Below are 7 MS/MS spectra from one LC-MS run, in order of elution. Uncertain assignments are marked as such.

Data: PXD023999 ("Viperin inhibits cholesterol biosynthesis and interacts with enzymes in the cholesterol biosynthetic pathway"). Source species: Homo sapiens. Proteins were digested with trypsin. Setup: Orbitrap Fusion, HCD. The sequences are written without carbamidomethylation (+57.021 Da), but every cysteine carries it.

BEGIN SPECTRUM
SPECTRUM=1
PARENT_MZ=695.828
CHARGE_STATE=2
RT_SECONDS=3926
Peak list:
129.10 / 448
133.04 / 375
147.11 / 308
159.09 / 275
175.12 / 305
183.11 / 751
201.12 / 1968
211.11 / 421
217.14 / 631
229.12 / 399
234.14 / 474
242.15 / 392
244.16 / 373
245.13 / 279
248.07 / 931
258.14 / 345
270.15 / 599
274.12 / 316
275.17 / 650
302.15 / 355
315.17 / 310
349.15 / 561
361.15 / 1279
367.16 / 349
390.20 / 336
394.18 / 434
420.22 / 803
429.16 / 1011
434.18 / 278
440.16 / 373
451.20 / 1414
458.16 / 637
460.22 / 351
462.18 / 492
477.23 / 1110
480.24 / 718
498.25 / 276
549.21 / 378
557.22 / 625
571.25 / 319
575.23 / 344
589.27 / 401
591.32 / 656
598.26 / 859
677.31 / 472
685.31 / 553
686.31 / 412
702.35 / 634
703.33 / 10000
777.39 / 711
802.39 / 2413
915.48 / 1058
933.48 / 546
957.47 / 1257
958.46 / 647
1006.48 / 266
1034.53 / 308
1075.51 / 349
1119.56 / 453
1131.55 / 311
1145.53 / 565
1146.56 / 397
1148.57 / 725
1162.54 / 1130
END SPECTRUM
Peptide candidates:
- EVSCLVPESN[+0.9840]QK, 98%
Calculated monoisotopic mass: 1389.6446 Da; Backbone bonds with an ion: 9 of 11; Residues the ladder does not order: E1-V2, P7-E8
Fragment assignments:
129.10 y1-H2O+
133.04 imm. C(cam)
147.11 y1+
201.12 a2+
211.11 b2-H2O+
229.12 b2+
248.07 internal SC
258.14 y2-NH3+
274.12 internal CL
275.17 y2+
361.15 internal SCL
390.20 y3+
429.16 internal PESN[+0.9840]
460.22 internal VSCL
477.23 y4+
571.25 b5-H2O+
589.27 b5+
685.31 y6-H2O+
686.31 y6-NH3+
703.33 y6+
802.39 y7+
915.48 y8+
1075.51 y9+
1162.54 y10+

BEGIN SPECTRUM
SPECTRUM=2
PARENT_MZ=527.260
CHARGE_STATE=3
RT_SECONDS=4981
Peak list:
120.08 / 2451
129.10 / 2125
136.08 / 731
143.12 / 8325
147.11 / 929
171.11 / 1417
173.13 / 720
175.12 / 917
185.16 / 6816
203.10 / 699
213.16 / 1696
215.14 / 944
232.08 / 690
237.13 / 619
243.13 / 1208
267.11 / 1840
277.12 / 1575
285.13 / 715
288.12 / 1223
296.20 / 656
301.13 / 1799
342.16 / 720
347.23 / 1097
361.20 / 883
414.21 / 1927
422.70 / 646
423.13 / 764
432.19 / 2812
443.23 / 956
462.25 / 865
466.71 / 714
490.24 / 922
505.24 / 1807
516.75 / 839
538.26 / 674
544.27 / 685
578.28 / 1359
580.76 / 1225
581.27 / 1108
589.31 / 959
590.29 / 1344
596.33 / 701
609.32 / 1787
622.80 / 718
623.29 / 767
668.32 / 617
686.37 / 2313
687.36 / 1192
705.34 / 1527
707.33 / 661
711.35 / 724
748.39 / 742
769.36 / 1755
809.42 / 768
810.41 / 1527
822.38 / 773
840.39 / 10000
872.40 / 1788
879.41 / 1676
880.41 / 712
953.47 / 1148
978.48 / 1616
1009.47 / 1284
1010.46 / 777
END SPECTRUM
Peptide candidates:
- GLTEGLHGFHVHEF, 85%
- other, 15%
Calculated monoisotopic mass: 1578.7579 Da; Backbone bonds with an ion: 6 of 13; Residues the ladder does not order: G1-L2, T3-E4, G5-L6, G8-F9, H10-V11, H12-F14
Fragment assignments:
120.08 imm. F
143.12 a2+
171.11 b2+
277.12 y2-H2O+
288.12 internal TEG
342.16 internal HGF
432.19 y3+
505.24 y8++
581.27 y10-H2O++
590.29 y10++
668.32 y5+
705.34 y12++
872.40 y7+
1009.47 y8+

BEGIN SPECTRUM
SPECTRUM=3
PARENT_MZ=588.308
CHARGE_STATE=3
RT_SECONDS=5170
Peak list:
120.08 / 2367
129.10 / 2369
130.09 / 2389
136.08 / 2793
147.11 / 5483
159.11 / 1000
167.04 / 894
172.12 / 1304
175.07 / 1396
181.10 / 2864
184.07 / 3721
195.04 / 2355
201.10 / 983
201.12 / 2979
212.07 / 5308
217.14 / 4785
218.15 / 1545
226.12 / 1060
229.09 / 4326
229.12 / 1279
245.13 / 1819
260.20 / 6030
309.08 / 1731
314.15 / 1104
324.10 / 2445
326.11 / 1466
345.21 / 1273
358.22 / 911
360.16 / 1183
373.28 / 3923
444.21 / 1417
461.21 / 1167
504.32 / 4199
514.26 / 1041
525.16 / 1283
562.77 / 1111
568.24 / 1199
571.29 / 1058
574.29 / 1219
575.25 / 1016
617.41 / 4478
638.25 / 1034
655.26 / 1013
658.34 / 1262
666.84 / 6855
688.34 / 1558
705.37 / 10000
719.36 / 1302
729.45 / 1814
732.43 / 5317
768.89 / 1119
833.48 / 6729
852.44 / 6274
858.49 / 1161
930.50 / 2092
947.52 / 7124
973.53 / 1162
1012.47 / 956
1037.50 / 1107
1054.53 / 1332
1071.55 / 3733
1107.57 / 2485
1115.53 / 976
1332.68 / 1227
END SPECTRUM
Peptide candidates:
- MLSVPQCFVRPTEAK, 90%
Calculated monoisotopic mass: 1761.8906 Da; Backbone bonds with an ion: 7 of 14; Residues the ladder does not order: M1-L2, S3-V4, P5-Q6, F8-P11, T12-E13
Fragment assignments:
120.08 imm. F
129.10 y1-H2O+
130.09 y1-NH3+
147.11 y1+
201.12 y2-NH3+
217.14 a2+
218.15 y2+
245.13 b2+
314.15 b3-H2O+
658.34 b11++
666.84 y11++
930.50 y8-NH3+
947.52 y8+
1107.57 y9+
1332.68 y11+

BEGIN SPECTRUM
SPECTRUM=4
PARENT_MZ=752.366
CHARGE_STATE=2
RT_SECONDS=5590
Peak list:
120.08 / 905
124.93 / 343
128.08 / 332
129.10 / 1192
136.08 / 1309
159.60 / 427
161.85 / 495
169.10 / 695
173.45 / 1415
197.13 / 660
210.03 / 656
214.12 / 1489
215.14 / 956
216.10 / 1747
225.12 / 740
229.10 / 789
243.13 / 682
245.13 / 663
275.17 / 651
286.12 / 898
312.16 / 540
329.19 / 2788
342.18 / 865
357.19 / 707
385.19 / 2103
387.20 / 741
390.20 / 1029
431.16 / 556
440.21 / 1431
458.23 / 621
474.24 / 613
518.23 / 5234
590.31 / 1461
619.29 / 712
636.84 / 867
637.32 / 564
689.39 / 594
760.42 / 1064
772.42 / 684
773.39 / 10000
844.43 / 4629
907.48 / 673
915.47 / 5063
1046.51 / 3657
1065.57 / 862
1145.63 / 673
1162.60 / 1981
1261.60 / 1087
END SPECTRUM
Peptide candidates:
- ELSQMAAPAFEPGR, 90%
Calculated monoisotopic mass: 1502.7188 Da; Backbone bonds with an ion: 6 of 13; Residues the ladder does not order: E1-L2, S3-M5, P8-F10, P12-R14
Fragment assignments:
120.08 imm. F
169.10 internal AP
215.14 a2+
216.10 internal SQ
225.12 b2-H2O+
243.13 b2+
312.16 b3-H2O+
329.19 y3+
387.20 y7++
440.21 b4-H2O+
458.23 y4+
773.39 y7+
844.43 y8+
915.47 y9+
1046.51 b10+
1261.60 y12+

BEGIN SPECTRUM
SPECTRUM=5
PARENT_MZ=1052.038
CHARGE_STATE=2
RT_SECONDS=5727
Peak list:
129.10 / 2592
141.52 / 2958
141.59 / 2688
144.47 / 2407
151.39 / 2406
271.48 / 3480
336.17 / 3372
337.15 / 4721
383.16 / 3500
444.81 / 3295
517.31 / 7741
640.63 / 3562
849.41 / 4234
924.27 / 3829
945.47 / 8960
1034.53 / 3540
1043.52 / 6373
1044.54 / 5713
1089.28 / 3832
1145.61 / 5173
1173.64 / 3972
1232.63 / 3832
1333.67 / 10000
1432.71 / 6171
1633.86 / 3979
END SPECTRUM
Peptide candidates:
- QEAAASLVTSTVGQQN[+0.9840]GSVVR, 90%
Calculated monoisotopic mass: 2102.0604 Da; Backbone bonds with an ion: 7 of 20; Residues the ladder does not order: Q1-L7, G13-N16, G17-R21
Fragment assignments:
383.16 b4-NH3+
517.31 y5+
945.47 y9+
1043.52 precursor-NH3++
1044.54 y10+
1145.61 y11+
1232.63 y12+
1333.67 y13+
1432.71 y14+

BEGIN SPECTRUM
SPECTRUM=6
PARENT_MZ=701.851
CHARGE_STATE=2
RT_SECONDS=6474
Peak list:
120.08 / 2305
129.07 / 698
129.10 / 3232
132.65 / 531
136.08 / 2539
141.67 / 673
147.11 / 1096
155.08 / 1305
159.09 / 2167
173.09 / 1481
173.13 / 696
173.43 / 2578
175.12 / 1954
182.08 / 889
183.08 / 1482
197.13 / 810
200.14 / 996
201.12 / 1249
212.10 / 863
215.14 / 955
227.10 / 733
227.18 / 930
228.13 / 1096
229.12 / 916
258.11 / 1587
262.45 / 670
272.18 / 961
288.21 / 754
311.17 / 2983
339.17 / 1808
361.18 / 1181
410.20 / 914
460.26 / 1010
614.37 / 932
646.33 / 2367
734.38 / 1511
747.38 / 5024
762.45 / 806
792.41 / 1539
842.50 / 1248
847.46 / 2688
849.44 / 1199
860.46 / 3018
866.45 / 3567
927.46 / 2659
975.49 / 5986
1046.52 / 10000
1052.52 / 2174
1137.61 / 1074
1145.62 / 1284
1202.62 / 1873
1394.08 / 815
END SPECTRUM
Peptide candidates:
- EAGVADLTWVGER, 99%
Calculated monoisotopic mass: 1401.6888 Da; Backbone bonds with an ion: 9 of 12; Residues the ladder does not order: E1-A2, W9-V10, G11-E12
Fragment assignments:
129.07 internal AG
159.09 imm. W
173.09 a2+
175.12 y1+
183.08 b2-H2O+
197.13 internal LT-H2O
201.12 internal DL-CO
215.14 internal LT
228.13 internal AGV
229.12 internal DL
258.11 b3+
339.17 b4-H2O+
361.18 y3+
410.20 b5-H2O+
646.33 y5+
747.38 y6+
860.46 y7+
975.49 y8+
1046.52 y9+
1202.62 y11+

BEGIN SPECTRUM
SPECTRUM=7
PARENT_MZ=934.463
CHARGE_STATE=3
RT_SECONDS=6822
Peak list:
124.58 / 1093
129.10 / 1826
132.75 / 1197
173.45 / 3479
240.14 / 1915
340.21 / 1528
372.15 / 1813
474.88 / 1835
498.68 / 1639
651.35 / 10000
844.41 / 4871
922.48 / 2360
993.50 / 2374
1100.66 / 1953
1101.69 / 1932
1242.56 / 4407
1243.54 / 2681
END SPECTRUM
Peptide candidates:
- RCGTLGAQPDGEPAALAAAAAAEPPFYK via the M+1 peak, 60%
- other, 40%
Fragment assignments:
129.10 y1-H2O+
240.14 internal PAA
651.35 y5+
844.41 b8+
922.48 y8+
993.50 y9+
1242.56 b12+